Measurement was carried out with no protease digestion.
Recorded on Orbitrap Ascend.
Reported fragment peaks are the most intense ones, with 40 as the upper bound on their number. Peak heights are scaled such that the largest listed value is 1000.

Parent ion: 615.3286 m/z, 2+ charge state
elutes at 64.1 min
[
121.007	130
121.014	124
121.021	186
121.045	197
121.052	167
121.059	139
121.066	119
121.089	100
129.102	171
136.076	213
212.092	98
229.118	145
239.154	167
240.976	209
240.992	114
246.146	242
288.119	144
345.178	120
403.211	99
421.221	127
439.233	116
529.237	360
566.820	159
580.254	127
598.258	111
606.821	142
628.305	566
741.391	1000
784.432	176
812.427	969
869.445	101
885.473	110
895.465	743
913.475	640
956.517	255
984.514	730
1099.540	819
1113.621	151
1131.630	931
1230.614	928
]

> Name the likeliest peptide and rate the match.
RQEDVIATANL - secure

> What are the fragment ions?
229.118 y2-NH3; 246.146 y2; 529.237 b4; 606.821 p-NH3^2; 628.305 b5; 741.391 b6; 784.432 a7; 812.427 b7; 895.465 b8-H2O; 913.475 b8; 956.517 a9; 984.514 b9

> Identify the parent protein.
Talin-1 (TLN1, Q9Y490), residues 2197 to 2207 (not unique: other genes encoding it, 1).

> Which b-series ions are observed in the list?
b4, b5, b6, b7, b8 and b9.

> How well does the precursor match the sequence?
The mass error is +1.2 ppm, as the calculated m/z is 615.3279.

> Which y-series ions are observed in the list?
y2.